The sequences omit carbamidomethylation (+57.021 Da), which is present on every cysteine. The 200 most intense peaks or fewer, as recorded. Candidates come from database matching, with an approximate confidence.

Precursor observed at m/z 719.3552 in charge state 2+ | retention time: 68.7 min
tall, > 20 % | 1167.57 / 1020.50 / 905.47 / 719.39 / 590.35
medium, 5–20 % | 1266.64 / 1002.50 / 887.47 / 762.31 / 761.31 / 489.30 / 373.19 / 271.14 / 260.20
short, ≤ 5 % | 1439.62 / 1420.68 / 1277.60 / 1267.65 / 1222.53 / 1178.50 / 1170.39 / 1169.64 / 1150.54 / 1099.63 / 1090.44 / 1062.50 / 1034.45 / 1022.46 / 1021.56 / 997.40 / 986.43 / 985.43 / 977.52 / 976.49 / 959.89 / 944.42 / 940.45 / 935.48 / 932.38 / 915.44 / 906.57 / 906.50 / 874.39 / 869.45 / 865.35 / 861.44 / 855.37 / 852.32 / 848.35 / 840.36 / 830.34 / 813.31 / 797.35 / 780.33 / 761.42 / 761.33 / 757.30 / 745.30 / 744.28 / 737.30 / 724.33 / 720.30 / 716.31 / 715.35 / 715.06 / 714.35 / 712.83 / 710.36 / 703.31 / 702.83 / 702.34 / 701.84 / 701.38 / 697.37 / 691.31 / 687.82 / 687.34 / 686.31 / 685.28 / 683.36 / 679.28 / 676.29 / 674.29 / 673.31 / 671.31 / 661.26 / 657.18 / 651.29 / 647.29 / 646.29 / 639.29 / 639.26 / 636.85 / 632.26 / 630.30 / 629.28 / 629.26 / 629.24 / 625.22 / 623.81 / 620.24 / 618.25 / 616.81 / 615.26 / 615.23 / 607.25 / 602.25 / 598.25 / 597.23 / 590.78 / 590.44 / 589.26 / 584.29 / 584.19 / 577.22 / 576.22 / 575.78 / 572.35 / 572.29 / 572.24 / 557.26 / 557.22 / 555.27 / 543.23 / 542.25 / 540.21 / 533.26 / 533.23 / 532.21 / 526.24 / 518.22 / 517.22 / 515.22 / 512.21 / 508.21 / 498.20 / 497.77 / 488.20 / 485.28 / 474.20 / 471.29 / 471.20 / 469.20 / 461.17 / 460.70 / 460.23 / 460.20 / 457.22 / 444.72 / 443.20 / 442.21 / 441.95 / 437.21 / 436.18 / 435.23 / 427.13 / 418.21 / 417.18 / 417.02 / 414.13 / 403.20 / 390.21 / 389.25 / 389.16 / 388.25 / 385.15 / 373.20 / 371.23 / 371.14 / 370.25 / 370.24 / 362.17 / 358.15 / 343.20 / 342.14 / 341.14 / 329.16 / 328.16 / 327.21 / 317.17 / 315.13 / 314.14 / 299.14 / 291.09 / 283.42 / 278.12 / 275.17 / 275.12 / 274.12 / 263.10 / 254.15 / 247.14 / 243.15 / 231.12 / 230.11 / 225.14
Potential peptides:
1. GNVFDWETTQLK (confidence 0.99)
PTMs: none; Theoretical neutral mass: 1436.6936 Da; Mass error: +1.6 ppm; Explained intensity: 53%; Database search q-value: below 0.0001; From protein: Pentraxin family member (LOC116063851, A0A8D0CUH9); Location: 198-209
Labelled peaks: 1020.50 is y(8), 1167.57 is y(9), 905.47 is y(7), 590.35 is y(5), 489.30 is y(4), 1002.50 is y(8)-H2O, 271.14 is b(3), 887.47 is y(7)-H2O, 1266.64 is y(10), 260.20 is y(2), 515.22 is b(5)-H2O, 710.36 is precursor-H2O++, 388.25 is y(3), 848.35 is b(7), 1267.65 is y(10) 13C, 701.38 is y(6)-H2O, 584.29 is y(9)++, 390.21 is a(4), 243.15 is a(3), 444.72 is y(7)-NH3++, 418.21 is b(4), 932.38 is b(8)-NH3, 371.23 is y(3)-NH3, 417.18 is WET internal, 533.23 is b(5), 518.22 is WETT internal, 389.25 is y(3) 13C, 460.20 is ETTQ internal, 230.11 is TQ internal, 830.34 is b(7)-H2O, 343.20 is TQL internal, 471.29 is y(4)-H2O, 263.10 is FD internal, 1150.54 is y(9)-NH3, 247.14 is VF internal

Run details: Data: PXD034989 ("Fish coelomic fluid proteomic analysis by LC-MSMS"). Digestion enzyme: trypsin. Which instrument? timsTOF Pro.